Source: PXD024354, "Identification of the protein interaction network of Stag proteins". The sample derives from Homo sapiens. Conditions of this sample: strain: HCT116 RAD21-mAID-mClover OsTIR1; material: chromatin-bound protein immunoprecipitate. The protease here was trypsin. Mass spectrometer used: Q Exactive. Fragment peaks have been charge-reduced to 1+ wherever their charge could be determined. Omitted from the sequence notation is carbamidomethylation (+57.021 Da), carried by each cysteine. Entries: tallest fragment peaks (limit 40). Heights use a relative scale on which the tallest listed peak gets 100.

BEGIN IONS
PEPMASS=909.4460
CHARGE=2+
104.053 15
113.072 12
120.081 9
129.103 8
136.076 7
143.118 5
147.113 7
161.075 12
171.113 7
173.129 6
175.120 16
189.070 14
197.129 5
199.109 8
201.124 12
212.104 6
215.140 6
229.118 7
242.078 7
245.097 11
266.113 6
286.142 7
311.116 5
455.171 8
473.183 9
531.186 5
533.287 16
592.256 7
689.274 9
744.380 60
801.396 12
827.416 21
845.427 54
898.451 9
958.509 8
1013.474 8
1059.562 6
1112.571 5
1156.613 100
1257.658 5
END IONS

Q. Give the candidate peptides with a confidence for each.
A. GMIDGSTPTITPNPNFR
Reliability: firm, 99%

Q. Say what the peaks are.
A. 104.053: immonium M, 120.081: immonium F, 161.075: a(2)+, 171.113: TP-CO internal, 175.120: y(1)+, 189.070: b(2)+, 197.129: TI-H2O internal, 199.109: TP internal, 201.124: ID-CO internal, 212.104: PN internal, 215.140: TI internal, 229.118: ID internal, 286.142: IDG internal, 533.287: y(4)+, 744.380: y(6)+, 827.416: y(7)-H2O+, 845.427: y(7)+, 958.509: y(8)+, 1059.562: y(9)+, 1156.613: y(10)+, 1257.658: y(11)+